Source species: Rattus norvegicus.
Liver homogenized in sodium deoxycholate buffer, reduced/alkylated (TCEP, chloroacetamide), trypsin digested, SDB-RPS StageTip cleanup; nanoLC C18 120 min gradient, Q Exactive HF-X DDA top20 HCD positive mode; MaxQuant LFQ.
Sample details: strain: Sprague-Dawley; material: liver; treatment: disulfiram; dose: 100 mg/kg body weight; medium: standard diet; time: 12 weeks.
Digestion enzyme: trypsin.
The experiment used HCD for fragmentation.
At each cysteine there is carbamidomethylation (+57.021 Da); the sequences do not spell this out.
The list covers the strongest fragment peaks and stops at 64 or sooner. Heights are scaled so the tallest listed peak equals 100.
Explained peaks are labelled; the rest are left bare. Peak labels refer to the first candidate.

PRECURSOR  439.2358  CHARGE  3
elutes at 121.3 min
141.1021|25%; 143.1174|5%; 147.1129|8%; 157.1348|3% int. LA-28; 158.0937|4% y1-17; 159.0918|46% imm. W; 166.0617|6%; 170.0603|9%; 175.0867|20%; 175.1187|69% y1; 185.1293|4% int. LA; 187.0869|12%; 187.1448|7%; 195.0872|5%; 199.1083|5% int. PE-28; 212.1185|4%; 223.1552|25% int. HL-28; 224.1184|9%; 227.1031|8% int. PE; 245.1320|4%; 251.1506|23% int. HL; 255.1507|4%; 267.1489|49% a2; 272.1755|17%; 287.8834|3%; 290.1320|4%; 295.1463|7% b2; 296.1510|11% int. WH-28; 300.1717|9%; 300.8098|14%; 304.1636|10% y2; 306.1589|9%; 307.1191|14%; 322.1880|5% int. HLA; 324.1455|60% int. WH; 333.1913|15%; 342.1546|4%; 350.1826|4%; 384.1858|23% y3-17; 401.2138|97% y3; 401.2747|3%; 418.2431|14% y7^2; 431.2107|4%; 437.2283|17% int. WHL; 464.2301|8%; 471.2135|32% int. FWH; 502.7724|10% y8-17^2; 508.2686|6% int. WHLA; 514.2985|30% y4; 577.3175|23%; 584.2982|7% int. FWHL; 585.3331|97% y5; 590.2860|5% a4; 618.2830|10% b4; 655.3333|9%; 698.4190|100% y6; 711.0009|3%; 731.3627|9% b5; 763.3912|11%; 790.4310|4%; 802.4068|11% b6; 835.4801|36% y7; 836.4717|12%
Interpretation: FFWHLALPER
Confidence in the match: 0.99
Lower-ranked matches: -
Chemical formula: C66H90N16O13 | Calculated monoisotopic mass: 1314.6873 Da | Precursor error: -1.3 ppm | Bond coverage: 8 of 9 | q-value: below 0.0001 | Organism: Rattus norvegicus